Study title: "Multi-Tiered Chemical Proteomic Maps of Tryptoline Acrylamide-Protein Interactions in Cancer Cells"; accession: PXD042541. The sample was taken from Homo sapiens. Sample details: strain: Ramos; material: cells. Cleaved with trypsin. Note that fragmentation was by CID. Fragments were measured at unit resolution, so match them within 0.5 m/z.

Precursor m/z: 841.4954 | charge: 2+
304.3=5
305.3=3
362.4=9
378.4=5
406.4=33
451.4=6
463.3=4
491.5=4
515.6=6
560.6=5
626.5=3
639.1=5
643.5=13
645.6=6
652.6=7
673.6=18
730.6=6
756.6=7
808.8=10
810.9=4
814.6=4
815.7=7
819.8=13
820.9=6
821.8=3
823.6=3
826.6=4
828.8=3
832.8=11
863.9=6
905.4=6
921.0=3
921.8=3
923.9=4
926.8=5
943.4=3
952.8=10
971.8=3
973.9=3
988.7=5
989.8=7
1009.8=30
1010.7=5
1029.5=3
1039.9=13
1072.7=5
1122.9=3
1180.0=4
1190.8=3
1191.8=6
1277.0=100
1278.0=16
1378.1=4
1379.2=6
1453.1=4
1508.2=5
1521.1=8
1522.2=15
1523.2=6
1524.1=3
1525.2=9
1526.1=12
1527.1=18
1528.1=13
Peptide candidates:
  [TMTpro]-TPGIGPVLPLEER - very strong
Mods: a TMTpro tag on the N-terminus | Molecular formula: C70[13C]7H129N17[15N]2O22 | Error: +1.6 ppm | Backbone bonds with an ion: 7 of 12 | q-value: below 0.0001 | Protein match: FYVE, RhoGEF and PH domain-containing protein 4 (FGD4, Q96M96) | Species: Homo sapiens | Measured neutral mass: 1680.976 Da | Order not fixed by the main ion series: P2-G3, P6-V7, P9-E11, E12-R13
Fragment annotation: y2 at 304.3; a1 at 378.4; b1 at 406.4; b3 at 560.6; y5-NH3 at 626.5; y12++ at 639.1; y5 at 643.5; a4 at 645.6; b4 at 673.6; b5 at 730.6; y6 at 756.6; prec-H2O++ at 832.8; b7 at 926.8; y8 at 952.8; y9 at 1009.8; y9 M+1 at 1010.7; b8 at 1039.9; y10 at 1122.9; y12 at 1277.0; y12 M+1 at 1278.0